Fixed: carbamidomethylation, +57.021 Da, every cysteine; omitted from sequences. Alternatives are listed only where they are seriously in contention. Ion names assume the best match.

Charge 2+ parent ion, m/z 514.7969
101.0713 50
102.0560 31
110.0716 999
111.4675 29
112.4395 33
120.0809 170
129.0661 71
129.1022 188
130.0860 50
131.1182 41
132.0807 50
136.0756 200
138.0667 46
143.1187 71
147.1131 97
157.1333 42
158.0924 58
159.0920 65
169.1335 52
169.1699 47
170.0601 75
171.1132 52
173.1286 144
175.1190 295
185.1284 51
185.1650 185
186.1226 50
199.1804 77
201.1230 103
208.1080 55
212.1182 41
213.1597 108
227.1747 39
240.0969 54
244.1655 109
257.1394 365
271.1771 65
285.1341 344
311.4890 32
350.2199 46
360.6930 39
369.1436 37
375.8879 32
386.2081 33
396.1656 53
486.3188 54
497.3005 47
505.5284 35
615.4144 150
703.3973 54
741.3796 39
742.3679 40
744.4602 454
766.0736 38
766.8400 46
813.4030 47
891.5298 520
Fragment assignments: 175.12 (y1) | 615.41 (y5) | 744.46 (y6) | 891.53 (y7) | 285.13 (b2) | 158.09 (y1-NH3) | 271.18 (y2-NH3) | 396.17 (b3-H2O) | 257.14 (a2) | 199.18 (int. LL-CO) | 227.17 (int. LL) | 102.06 (E immonium) | 110.07 (H immonium) | 120.08 (F immonium)
Peptide call: HFETLLLR, 99%
Chemical formula: C48H77N13O12; Share of listed intensity explained: 57%; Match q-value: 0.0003; Neutral mass: 1027.579 Da

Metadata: Derived from Mus musculus. The sample: strain: E14 mouse embryonic stem cells; material: cell lysate; genotype: stable expression of human PADI4; extract: cyclic peptide pull-down. Proteolysis: trypsin. Data were collected with HCD fragmentation on Q Exactive.